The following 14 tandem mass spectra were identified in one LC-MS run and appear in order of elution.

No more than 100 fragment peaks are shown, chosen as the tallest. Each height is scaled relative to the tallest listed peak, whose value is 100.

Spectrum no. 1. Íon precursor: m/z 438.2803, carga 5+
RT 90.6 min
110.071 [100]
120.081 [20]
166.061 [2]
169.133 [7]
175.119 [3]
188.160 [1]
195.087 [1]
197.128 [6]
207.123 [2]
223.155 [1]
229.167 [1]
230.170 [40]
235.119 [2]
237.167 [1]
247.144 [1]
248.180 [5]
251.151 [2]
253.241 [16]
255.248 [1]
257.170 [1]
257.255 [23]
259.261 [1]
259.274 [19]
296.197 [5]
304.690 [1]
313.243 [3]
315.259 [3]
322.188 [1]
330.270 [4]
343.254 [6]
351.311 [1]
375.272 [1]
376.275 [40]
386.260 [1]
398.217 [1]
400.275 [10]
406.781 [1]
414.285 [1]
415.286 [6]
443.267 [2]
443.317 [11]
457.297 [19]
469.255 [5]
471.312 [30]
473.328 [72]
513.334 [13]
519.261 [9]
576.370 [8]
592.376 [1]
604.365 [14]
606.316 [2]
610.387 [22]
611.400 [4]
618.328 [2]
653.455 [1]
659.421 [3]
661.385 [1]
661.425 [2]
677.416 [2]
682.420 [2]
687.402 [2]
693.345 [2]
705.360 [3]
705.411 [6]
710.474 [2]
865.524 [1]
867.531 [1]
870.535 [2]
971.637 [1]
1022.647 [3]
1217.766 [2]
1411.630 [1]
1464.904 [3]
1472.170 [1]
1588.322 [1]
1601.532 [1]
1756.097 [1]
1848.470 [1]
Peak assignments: 376.28 y1, 473.33 y2, 237.17 y2 2+, 610.39 y3, 870.54 y5, 343.25 b1, 400.28 b2, 471.31 b3, 304.69 b4 2+, 1022.65 b6, 659.42 b9 2+, 1464.90 b10, 592.38 y3-H2O, 315.26 a1, 443.32 a3, 169.13 internal PV-CO, 195.09 internal HG, 197.13 internal PV, 207.12 internal HP-CO, 223.16 internal LH-CO, 235.12 internal HP, 247.14 internal VF, 251.15 internal LH, 296.20 internal PVV, 398.22 internal FLH, 415.29 internal GK(tmt), 443.27 internal PVVF, 653.46 internal K(tmt)PVV, 110.07 immonium H, 120.08 immonium F, 230.17 tag ion
ID: (tmt)-IGAHGK(tmt)PVVFLHPK(tmt)
Assignment confidence: 0.99
Chemical formula: C96[13C]12H174N23[15N]3O21; Precursor mass error: -0.4 ppm; From protein: Methylmalonyl-CoA epimerase, mitochondrial (MGAL_10B055884, A0A8B6GJD7); Taxon: Mytilus galloprovincialis

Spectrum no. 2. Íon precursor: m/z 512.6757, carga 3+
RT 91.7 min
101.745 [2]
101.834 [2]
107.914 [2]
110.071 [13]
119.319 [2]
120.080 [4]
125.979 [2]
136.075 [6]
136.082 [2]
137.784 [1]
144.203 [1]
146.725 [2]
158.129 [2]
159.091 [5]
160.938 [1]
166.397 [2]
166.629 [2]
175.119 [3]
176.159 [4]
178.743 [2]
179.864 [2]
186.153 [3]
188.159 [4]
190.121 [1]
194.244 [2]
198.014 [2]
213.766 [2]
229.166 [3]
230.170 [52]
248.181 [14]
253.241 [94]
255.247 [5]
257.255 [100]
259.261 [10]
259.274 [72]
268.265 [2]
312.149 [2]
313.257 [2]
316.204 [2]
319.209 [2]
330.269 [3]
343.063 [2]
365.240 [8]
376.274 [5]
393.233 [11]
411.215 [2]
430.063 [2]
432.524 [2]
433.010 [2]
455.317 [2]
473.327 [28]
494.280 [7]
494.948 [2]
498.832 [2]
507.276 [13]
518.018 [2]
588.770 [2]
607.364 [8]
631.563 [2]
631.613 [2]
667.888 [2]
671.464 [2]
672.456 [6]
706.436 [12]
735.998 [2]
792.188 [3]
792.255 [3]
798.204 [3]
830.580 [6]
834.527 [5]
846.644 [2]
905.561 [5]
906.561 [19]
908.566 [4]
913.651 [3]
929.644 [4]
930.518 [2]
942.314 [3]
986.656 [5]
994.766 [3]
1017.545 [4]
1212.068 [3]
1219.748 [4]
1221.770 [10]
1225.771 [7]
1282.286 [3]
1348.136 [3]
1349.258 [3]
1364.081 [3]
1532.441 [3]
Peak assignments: 376.27 y1, 473.33 y2, 830.58 y3, 929.64 y4, 393.23 b1, 494.28 b2, 607.36 b3, 706.44 b4, 455.32 y2-H2O, 365.24 a1, 136.08 immonium Y, 230.17 tag ion
ID: (tmt)-YTLVK(tmt)PK(tmt)
Assignment confidence: 0.90
Chemical formula: C65[13C]12H129N12[15N]3O16; Precursor mass error: -0.2 ppm

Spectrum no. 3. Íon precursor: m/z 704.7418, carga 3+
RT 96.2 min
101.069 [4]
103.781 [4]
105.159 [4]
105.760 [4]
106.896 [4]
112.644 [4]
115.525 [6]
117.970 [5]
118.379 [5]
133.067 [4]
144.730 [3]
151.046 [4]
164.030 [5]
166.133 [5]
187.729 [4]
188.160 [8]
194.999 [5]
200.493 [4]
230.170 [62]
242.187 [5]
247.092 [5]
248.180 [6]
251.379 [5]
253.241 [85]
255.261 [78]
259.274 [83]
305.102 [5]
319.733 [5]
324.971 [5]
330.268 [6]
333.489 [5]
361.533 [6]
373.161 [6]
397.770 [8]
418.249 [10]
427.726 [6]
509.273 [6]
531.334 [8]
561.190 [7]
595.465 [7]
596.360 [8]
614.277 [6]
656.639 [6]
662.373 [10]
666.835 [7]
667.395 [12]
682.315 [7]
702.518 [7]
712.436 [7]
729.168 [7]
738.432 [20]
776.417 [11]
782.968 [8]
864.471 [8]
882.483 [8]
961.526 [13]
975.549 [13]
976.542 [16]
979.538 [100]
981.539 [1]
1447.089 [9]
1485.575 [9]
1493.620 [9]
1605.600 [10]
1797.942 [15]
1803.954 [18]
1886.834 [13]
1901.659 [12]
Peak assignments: 596.36 y3, 667.40 y4, 738.43 y5, 882.48 y7, 979.54 y8, 418.25 b2, 531.33 b3, 662.37 b4, 776.42 b5, 864.47 y7-H2O, 961.53 y8-H2O, 230.17 tag ion
ID: (tmt)-TSLMNK(tmt)PGSAAGYK(tmt)
Assignment confidence: 0.99
Chemical formula: C85[13C]12H161N20[15N]3O26S; Precursor mass error: +0.9 ppm; From protein: Trifunctional enzyme subunit alpha, mitochondrial (MGAL_10B033388, A0A8B6CMG1); Taxon: Mytilus galloprovincialis

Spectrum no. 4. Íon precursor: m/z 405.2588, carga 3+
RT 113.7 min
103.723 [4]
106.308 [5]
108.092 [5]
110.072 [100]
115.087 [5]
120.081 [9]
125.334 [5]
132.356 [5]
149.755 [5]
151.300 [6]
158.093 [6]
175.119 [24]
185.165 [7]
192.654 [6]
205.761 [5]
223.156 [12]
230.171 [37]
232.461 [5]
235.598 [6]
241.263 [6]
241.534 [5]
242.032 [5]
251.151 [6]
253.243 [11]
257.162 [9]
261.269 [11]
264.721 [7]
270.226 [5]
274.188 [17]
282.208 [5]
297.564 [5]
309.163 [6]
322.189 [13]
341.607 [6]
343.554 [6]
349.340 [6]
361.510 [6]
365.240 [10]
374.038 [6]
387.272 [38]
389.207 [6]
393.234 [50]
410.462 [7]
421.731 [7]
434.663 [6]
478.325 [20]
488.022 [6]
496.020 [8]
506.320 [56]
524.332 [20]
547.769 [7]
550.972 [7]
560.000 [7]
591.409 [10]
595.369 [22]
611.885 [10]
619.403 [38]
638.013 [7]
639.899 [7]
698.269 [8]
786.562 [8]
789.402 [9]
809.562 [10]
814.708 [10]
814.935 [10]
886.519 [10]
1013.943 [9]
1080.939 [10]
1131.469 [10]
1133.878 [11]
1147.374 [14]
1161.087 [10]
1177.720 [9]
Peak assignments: 175.12 y1, 274.19 y2, 387.27 y3, 524.33 y4, 595.37 y5, 393.23 b1, 506.32 b2, 619.40 b3, 158.09 y1-NH3, 257.16 y2-NH3, 365.24 a1, 478.33 a2, 591.41 a3, 223.16 internal HL-CO, 251.15 internal HL, 322.19 internal LAH, 110.07 immonium H, 230.17 tag ion
ID: (tmt)-YLLAHLVR
Assignment confidence: 0.99
Chemical formula: C55[13C]4H97N14[15N]O12; Precursor mass error: +0.0 ppm

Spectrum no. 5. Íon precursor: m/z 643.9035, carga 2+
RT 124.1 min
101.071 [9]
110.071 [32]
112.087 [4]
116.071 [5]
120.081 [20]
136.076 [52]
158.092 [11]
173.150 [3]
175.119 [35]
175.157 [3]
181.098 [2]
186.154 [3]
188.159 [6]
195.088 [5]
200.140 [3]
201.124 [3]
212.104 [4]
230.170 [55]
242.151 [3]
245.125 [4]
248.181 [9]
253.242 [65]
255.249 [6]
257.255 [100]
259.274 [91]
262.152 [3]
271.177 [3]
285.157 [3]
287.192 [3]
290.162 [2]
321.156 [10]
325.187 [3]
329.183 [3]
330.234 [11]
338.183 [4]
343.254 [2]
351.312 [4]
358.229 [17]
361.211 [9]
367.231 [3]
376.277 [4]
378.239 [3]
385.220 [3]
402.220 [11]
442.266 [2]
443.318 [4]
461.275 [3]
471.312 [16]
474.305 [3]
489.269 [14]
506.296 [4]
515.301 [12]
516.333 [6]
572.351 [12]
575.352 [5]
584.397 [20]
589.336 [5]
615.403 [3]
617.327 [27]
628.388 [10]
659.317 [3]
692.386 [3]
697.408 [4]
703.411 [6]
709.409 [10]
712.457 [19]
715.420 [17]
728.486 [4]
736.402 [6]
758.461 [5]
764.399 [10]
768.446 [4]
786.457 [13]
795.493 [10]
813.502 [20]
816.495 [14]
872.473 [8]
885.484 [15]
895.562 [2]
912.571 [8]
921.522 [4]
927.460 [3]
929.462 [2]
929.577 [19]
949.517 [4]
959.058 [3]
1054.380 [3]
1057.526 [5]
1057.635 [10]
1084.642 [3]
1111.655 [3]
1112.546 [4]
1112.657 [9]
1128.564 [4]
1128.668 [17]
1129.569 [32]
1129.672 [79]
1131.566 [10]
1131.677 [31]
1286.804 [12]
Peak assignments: 175.12 y1, 262.15 y2, 474.31 y4, 575.35 y5, 703.41 y6, 816.50 y7, 929.58 y8, 358.23 b1, 471.31 b2, 584.40 b3, 712.46 b4, 813.50 b5, 912.57 b6, 158.09 y1-NH3, 245.13 y2-NH3, 795.49 b5-H2O, 330.23 a1, 443.32 a2, 1286.80 precursor, 101.07 immonium Q, 112.09 immonium R-NH3, 230.17 tag ion
ID: (tmt)-QLLQTVISR
Assignment confidence: 0.99
Chemical formula: C54[13C]4H104N15[15N]O16; Precursor mass error: +0.3 ppm

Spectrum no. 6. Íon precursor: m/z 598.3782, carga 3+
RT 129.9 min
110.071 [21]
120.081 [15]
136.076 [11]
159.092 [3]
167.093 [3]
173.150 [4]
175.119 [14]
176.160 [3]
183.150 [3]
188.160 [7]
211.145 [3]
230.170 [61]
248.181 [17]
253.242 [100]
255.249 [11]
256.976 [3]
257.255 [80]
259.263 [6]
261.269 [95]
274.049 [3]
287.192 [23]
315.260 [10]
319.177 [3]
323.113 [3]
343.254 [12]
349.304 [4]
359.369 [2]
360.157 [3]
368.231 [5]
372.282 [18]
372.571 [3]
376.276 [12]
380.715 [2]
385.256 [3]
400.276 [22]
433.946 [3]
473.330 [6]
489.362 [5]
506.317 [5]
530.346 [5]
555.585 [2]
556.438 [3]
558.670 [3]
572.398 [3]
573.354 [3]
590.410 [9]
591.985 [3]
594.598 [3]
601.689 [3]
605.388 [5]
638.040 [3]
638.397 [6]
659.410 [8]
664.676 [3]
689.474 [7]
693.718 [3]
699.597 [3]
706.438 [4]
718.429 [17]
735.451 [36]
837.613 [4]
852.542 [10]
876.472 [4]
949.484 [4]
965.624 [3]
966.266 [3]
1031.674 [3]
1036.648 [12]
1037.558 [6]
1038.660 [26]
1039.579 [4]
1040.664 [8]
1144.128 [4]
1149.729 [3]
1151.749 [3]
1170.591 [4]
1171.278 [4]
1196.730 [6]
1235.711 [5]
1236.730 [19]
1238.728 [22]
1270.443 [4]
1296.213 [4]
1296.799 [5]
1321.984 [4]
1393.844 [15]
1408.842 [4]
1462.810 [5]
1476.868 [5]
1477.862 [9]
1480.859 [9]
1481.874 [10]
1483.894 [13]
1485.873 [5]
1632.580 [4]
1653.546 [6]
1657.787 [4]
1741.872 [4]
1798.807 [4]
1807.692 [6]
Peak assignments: 175.12 y1, 385.26 y3, 638.40 y6, 735.45 y7, 368.23 y7 2+, 1149.73 y9, 1296.80 y10, 1393.84 y11, 287.19 b1, 400.28 b2, 718.43 y7-NH3, 1040.66 b6-H2O, 372.28 a2, 120.08 immonium F, 230.17 tag ion
ID: (tmt)-GIPFGK(tmt)PPVGPLR
Assignment confidence: 0.99
Chemical formula: C80[13C]8H143N19[15N]2O18; Precursor mass error: -0.1 ppm

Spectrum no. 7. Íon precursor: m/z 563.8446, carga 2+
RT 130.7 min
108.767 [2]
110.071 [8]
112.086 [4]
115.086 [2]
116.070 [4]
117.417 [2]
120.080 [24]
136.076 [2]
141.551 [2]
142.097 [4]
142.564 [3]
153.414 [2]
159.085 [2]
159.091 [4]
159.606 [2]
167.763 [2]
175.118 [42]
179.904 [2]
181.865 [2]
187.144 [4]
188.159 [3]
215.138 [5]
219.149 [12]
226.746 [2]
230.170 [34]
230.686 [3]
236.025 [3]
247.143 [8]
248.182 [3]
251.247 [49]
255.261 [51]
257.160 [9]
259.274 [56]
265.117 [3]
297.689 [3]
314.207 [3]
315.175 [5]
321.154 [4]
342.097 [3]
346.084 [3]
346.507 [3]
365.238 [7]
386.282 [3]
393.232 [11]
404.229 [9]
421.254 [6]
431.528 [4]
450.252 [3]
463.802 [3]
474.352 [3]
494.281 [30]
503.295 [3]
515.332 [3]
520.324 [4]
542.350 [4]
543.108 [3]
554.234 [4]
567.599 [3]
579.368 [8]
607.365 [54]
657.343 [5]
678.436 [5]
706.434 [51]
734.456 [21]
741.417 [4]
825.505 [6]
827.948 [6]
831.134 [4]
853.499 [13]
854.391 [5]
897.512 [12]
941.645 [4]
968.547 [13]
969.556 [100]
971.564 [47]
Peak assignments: 175.12 y1, 421.25 y3, 520.32 y4, 734.46 y6, 393.23 b1, 494.28 b2, 607.37 b3, 706.43 b4, 853.50 b5, 257.16 y2-NH3, 404.23 y3-NH3, 503.30 y4-NH3, 365.24 a1, 579.37 a3, 678.44 a4, 825.51 a5, 314.21 internal TIV, 112.09 immonium R-NH3, 120.08 immonium F, 136.08 immonium Y, 230.17 tag ion
ID: (tmt)-YTIVFVR
Assignment confidence: 0.99
Chemical formula: C52[13C]4H88N11[15N]O12; Precursor mass error: -0.2 ppm; From protein: phosphoglycerate mutase (2,3-diphosphoglycerate-dependent) (MGAL_10B040287, A0A8B6FA55); Taxon: Mytilus galloprovincialis

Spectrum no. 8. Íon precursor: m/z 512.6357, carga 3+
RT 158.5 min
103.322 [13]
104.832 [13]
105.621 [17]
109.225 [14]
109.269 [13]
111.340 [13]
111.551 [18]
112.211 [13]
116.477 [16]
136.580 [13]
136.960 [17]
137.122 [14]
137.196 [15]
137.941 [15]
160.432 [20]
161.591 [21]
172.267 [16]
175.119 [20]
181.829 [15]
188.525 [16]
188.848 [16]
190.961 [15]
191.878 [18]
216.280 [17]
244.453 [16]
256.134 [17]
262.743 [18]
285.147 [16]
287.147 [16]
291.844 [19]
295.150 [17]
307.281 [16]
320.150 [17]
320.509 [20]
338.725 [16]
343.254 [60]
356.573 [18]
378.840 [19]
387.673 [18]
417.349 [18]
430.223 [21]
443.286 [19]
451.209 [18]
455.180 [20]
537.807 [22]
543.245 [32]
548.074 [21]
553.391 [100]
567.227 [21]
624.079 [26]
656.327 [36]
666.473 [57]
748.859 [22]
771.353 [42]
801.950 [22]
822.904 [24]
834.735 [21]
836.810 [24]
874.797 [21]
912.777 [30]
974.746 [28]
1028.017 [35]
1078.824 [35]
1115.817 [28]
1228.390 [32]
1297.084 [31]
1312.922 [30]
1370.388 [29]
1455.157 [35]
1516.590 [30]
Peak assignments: 175.12 y1, 656.33 y5, 771.35 y6, 343.25 b1, 553.39 b3, 666.47 b4, 295.15 y2-NH3, 455.18 y3-NH3, 320.15 y5-NH3 2+
ID: (tmt)-LPLLVDAIC(cam)HR
Assignment confidence: 0.99
Chemical formula: C66[13C]4H119N18[15N]O17S; Precursor mass error: -0.3 ppm; From protein: Neuronal guanine nucleotide exchange factor (MGAL_10B087462, A0A8B6H6B5); Taxon: Mytilus galloprovincialis

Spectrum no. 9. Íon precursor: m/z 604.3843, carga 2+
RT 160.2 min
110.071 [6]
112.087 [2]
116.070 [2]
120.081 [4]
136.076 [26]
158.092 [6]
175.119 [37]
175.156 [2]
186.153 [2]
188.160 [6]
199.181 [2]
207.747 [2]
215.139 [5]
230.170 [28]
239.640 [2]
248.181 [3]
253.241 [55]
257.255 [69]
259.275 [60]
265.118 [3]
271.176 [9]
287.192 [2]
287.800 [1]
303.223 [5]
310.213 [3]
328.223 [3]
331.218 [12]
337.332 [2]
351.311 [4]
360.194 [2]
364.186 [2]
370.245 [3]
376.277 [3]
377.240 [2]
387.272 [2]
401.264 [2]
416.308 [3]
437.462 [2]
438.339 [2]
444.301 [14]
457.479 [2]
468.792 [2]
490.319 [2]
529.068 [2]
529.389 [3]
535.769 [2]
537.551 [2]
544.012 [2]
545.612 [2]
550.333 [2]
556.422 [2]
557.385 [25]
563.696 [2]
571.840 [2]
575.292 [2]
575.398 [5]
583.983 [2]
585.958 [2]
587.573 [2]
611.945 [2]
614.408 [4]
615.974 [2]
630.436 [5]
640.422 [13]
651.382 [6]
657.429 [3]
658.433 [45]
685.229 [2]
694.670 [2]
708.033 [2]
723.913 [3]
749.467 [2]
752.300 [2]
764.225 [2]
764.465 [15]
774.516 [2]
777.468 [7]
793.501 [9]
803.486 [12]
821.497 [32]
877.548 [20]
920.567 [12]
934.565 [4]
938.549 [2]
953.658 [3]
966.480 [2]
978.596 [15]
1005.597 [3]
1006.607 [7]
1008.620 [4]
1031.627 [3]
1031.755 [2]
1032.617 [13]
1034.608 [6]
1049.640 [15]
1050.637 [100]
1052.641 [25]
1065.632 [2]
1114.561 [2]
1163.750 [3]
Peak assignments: 175.12 y1, 387.27 y3, 550.33 y4, 651.38 y5, 764.47 y6, 877.55 y7, 331.22 b1, 444.30 b2, 557.39 b3, 658.43 b4, 821.50 b5, 920.57 b6, 158.09 y1-NH3, 271.18 y2-NH3, 370.25 y3-NH3, 640.42 b4-H2O, 803.49 b5-H2O, 303.22 a1, 416.31 a2, 529.39 a3, 630.44 a4, 793.50 a5, 310.21 internal LLT-H2O, 328.22 internal LLT, 364.19 internal TYV, 112.09 immonium R-NH3, 136.08 immonium Y, 230.17 tag ion
ID: (tmt)-TLLTYVLR
Assignment confidence: 0.99
Chemical formula: C54[13C]4H99N12[15N]O14; Precursor mass error: +0.1 ppm; From protein: Nucleolin (MGAL_10B010794, A0A8B6CDF0); Taxon: Mytilus galloprovincialis

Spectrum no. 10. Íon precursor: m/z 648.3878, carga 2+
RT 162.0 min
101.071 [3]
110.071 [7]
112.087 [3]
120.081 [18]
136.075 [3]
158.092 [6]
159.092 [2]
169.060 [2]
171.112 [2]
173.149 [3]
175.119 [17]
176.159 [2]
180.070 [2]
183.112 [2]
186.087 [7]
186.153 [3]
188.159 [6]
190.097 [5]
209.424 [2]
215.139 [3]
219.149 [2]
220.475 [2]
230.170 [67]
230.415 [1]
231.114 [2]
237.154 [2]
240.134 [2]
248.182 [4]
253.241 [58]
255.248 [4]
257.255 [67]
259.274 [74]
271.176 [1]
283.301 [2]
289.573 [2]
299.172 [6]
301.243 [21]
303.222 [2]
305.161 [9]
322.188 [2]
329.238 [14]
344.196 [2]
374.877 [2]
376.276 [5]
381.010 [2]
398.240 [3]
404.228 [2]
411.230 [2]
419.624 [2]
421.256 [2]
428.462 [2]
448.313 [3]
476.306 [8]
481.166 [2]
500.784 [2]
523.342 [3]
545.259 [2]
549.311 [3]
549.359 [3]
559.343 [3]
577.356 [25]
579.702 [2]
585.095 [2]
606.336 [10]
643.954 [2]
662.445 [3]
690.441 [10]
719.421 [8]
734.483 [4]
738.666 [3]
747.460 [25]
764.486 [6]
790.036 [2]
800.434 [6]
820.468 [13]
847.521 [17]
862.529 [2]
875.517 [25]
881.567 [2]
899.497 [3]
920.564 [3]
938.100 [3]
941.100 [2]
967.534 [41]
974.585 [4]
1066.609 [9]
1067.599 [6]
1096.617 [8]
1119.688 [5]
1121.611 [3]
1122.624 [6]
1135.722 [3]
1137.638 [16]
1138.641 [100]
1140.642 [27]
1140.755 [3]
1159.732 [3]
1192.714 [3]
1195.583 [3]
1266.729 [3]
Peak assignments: 175.12 y1, 322.19 y2, 421.26 y3, 549.31 y4, 606.34 y5, 719.42 y6, 820.47 y7, 967.53 y8, 329.24 b1, 476.31 b2, 577.36 b3, 690.44 b4, 747.46 b5, 875.52 b6, 974.59 b7, 158.09 y1-NH3, 305.16 y2-NH3, 404.23 y3-NH3, 559.34 b3-H2O, 301.24 a1, 448.31 a2, 549.36 a3, 662.45 a4, 847.52 a6, 299.17 internal IGQ, 398.24 internal IGQV, 101.07 immonium Q, 112.09 immonium R-NH3, 120.08 immonium F, 230.17 tag ion
ID: (tmt)-VFTIGQVFR
Assignment confidence: 0.99
Chemical formula: C59[13C]4H99N14[15N]O14; Precursor mass error: +0.8 ppm; From protein: Aspartate--tRNA ligase, cytoplasmic (MGAL_10B051379, A0A8B6CA44); Taxon: Mytilus galloprovincialis

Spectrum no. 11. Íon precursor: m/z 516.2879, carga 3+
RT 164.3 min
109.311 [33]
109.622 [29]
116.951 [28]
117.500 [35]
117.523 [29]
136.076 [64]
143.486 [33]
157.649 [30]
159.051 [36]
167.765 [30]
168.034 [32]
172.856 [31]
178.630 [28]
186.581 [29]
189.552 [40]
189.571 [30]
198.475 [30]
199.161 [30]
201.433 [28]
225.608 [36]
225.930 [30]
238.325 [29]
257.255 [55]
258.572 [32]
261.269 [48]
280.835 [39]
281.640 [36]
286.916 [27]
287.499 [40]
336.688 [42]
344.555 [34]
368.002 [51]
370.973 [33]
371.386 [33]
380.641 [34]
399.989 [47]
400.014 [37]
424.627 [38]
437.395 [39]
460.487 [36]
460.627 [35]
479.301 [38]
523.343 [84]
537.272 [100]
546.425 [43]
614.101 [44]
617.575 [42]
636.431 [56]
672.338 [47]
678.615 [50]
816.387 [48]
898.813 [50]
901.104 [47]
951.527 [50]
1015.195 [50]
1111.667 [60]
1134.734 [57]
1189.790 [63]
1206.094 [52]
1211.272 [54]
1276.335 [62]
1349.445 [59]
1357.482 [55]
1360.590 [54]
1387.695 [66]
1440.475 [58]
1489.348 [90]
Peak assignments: 523.34 y2, 636.43 y3, 537.27 b2, 672.34 a3, 136.08 immonium Y
ID: (tmt)-FC(cam)YPNIFK(tmt)
Assignment confidence: 0.85
Chemical formula: C69[13C]8H113N13[15N]2O16S; Precursor mass error: -0.1 ppm; From protein: Mitochondrial carrier (MGAL_10B090747, A0A8B6CZS1); Taxon: Mytilus galloprovincialis

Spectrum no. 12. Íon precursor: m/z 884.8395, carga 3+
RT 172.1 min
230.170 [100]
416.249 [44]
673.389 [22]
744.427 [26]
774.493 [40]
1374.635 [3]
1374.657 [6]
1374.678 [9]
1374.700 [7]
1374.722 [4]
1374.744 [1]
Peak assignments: 774.49 y5, 416.25 b1, 673.39 b4, 744.43 b5, 1374.70 b11, 230.17 tag ion
ID: (tmt)-WISGAPMTVSDFK(tmt)PLTSK(tmt)
Assignment confidence: 0.90
Chemical formula: C114[13C]12H201N24[15N]3O32S; Precursor mass error: +0.1 ppm

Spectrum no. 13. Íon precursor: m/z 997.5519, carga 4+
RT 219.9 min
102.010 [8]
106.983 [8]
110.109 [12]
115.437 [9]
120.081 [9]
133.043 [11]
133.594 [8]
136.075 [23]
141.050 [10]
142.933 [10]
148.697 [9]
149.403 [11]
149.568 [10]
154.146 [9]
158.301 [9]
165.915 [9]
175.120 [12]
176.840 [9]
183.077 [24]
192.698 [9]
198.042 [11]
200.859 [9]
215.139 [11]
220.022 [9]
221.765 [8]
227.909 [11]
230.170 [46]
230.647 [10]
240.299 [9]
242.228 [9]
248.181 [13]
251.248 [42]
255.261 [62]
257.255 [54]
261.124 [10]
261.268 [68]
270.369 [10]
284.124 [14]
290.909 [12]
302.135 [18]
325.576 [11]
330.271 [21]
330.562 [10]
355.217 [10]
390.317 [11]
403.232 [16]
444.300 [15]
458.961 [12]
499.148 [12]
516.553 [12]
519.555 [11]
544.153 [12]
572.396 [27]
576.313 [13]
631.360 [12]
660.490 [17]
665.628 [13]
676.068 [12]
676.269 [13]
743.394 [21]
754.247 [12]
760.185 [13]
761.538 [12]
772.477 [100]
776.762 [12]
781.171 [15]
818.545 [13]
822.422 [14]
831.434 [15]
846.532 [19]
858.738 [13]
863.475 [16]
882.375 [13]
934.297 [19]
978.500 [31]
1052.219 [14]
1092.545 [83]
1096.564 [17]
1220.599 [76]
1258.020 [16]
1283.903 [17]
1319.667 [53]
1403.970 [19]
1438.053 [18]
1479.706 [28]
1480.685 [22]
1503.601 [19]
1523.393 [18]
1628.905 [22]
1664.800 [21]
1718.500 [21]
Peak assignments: 175.12 y1, 403.23 y3, 831.43 y7, 978.50 y8, 1092.55 y9, 1220.60 y10, 1319.67 y11, 1479.71 y12, 302.14 b3, 772.48 b5, 183.08 b2-H2O, 284.12 b3-H2O, 572.40 internal TLK(tmt), 120.08 immonium F, 133.04 immonium C(cam), 136.08 immonium Y, 230.17 tag ion
ID: (ac)-SATLK(tmt)PYLNAIK(tmt)HTLTAAIC(cam)VQNFNSQVVER
Assignment confidence: 0.90
Chemical formula: C172[13C]8H294N46[15N]2O51S; Precursor mass error: -0.8 ppm; From protein: Actin-related protein 2/3 complex subunit 4 (MGAL_10B047496, A0A8B6DGJ7); Taxon: Mytilus galloprovincialis

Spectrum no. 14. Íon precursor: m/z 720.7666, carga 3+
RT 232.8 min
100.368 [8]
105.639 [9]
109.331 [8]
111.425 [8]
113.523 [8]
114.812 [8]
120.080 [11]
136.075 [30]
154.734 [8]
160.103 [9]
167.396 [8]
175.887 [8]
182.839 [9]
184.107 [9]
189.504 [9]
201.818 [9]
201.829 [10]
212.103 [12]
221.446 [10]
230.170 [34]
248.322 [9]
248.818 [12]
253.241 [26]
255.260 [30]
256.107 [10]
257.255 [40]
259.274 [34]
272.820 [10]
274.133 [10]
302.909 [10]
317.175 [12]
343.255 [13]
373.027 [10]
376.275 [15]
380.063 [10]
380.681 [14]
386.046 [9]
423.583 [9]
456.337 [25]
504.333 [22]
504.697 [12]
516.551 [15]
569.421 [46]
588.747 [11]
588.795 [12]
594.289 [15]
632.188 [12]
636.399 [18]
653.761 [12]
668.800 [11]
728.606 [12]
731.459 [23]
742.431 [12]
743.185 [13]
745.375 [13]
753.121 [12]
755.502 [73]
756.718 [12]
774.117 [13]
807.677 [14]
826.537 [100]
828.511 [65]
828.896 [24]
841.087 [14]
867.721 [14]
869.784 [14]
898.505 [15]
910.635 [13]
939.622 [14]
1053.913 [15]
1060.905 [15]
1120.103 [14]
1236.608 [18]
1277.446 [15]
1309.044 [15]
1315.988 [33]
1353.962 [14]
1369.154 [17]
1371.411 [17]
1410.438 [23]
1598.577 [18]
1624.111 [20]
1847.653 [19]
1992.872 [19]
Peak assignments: 376.28 y1, 504.33 y2, 731.46 y4, 828.51 y5, 343.26 b1, 456.34 b2, 569.42 b3, 755.50 b4, 826.54 b5, 939.62 b6, 136.08 immonium Y, 230.17 tag ion
ID: (tmt)-LLLWALETYPNLQK(tmt)
Assignment confidence: 0.99
Chemical formula: C98[13C]8H168N20[15N]2O25; Precursor mass error: +0.9 ppm; From protein: UBC core domain-containing protein (MGAL_10B037495, A0A8B6EK71); Taxon: Mytilus galloprovincialis

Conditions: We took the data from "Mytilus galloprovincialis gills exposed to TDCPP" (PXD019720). The biological source of the sample is Mytilus galloprovincialis. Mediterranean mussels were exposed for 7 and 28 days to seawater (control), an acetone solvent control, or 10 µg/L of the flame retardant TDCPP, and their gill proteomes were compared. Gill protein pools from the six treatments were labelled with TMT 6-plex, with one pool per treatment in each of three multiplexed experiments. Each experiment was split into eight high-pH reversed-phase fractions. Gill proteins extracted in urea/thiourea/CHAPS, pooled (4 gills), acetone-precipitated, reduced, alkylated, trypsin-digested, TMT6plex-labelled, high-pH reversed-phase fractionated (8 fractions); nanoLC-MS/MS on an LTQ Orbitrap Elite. The sample: run type: fraction series; material: gills; mixed conditions: control, solvent control (acetone) and TDCPP 10 µg/L at 7 and 28 days; extract: high pH reversed-phase peptide fraction; fraction: fraction 8. Digestion protease: trypsin. Mass spectrometer used: LTQ Orbitrap Elite.